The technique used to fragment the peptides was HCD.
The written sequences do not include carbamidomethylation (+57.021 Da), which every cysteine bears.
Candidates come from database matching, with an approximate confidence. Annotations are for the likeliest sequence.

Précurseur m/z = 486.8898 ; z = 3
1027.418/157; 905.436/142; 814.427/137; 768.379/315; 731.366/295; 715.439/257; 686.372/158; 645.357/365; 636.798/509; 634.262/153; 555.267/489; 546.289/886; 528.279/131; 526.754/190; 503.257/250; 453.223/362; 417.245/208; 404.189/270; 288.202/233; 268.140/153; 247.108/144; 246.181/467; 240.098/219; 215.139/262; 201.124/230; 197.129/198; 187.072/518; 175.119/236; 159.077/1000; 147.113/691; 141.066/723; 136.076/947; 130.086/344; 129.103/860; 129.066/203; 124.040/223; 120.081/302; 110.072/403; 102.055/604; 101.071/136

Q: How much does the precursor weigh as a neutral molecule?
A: 1457.648 Da, which is the difference m/z − 1.00728 multiplied by 3.

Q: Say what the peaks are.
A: a2 (159.077), immonium Y (136.076), y1-H2O (129.103), y1 (147.113), immonium E (102.055), b2 (187.072), y10++ (636.798), y9++ (555.267), y2 (246.181), immonium H (110.072), y7++ (453.223), y1-NH3 (130.086), y6 (768.379), immonium F (120.081), y8++ (526.754), y7 (905.436)

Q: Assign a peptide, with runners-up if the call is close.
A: GEYGFHEYTEVK
Confidence in the match: 99%
Close rivals: -

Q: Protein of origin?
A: Aldehyde dehydrogenase 1A1 (ALDH1A1, P00352), residues 479 to 490.

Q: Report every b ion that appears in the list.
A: b2.

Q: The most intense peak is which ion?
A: m/z 159.077 represents a2, namely the first 2 residues (GE), charge 1+, minus CO.